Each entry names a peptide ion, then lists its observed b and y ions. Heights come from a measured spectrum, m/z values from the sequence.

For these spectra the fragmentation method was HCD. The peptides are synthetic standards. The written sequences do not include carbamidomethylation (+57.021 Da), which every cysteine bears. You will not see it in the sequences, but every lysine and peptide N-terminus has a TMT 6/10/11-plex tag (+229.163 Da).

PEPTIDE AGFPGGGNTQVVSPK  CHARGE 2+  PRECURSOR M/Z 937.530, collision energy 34
• 301.207 [0.210] b1
• 358.229 [0.470] b2
• 376.276 [0.380] y1
• 473.328 [1.000] y2
• 505.297 [0.650] b3
• 560.361 [0.500] y3
• 602.350 [0.030] b4
• 659.429 [0.200] y4
• 685.385 [0.040] y12^2+
• 716.393 [0.060] b6
• 758.497 [0.110] y5
• 773.414 [0.080] b7
• 886.556 [0.050] y6
• 887.457 [0.150] b8
• 987.604 [0.040] y7
• 988.505 [0.100] b9
• 1116.564 [0.330] b10
• 1158.668 [0.020] y9
• 1215.632 [0.250] b11
• 1272.711 [0.030] y11
• 1314.700 [0.160] b12
• 1369.764 [0.160] y12
• 1401.732 [0.090] b13
• 1516.832 [0.010] y13
• 1573.854 [0.020] y14

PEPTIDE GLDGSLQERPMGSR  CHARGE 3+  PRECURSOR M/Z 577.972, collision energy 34
• 175.119 [0.250] y1
• 352.187 [0.250] y6^2+
• 515.303 [0.375] b3
• 547.266 [0.500] y5
• 593.325 [0.250] b9^2+
• 609.306 [1.000] y11^2+
• 659.356 [0.375] b5
• 772.440 [0.250] b6
• 779.398 [0.250] b13^2+

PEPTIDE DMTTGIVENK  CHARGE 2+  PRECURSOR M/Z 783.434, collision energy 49
• 345.197 [1.000] b1
• 376.276 [0.150] y1
• 476.238 [0.300] b2
• 490.319 [0.140] y2
• 577.285 [0.190] b3
• 619.361 [0.070] y3
• 678.333 [0.140] b4
• 718.430 [0.030] y4
• 735.354 [0.370] b5
• 848.439 [0.090] b6
• 947.507 [0.030] b7

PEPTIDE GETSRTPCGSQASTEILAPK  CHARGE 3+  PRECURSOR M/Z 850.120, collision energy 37
• 237.168 [0.031] y2^2+
• 287.192 [0.016] b1
• 376.276 [0.188] y1
• 380.711 [0.031] b5^2+
• 416.234 [0.031] b2
• 431.235 [0.016] b6^2+
• 473.328 [1.000] y2
• 544.366 [0.328] y3
• 604.314 [0.016] b4
• 631.803 [0.016] b10^2+
• 657.450 [0.188] y4
• 695.833 [0.125] b11^2+
• 731.351 [0.109] b12^2+
• 760.415 [0.016] b5
• 770.534 [0.078] y5
• 774.867 [0.109] b13^2+
• 825.391 [0.094] b14^2+
• 889.912 [0.719] b15^2+
• 899.576 [0.031] y6
• 946.455 [0.266] b16^2+
• 1000.624 [0.031] y7
• 1002.997 [0.188] b17^2+
• 1038.515 [0.094] b18^2+